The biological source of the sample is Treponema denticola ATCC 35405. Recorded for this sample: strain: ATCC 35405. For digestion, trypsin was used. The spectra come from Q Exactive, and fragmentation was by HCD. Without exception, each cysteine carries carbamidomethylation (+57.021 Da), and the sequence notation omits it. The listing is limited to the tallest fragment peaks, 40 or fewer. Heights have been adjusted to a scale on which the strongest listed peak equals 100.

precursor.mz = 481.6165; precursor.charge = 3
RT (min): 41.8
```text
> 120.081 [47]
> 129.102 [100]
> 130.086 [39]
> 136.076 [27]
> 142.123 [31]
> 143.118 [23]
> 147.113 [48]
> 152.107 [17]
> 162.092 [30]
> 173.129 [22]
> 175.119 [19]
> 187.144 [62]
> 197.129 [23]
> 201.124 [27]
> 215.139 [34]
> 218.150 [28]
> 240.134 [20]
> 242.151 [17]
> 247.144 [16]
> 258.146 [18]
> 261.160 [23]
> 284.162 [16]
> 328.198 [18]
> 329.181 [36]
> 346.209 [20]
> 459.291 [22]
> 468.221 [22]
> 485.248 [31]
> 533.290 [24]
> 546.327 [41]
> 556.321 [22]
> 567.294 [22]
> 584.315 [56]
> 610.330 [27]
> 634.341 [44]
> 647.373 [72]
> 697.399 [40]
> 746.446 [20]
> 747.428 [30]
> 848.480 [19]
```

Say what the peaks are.
129.102,y1-H2O
130.086,y1-NH3
147.113,y1
201.124,y2-NH3
218.150,y2
242.151,internal LQ
328.198,y3-H2O
329.181,y3-NH3
346.209,y3
459.291,y4
468.221,b5-NH3
485.248,b5
546.327,y5
556.321,a6
567.294,b6-NH3
584.315,b6
647.373,y6
697.399,b7
746.446,y7

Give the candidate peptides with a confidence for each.
KGQNGVLVTSLQAK (very high)

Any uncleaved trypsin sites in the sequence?
No cut occurred after K1, so the count is 1.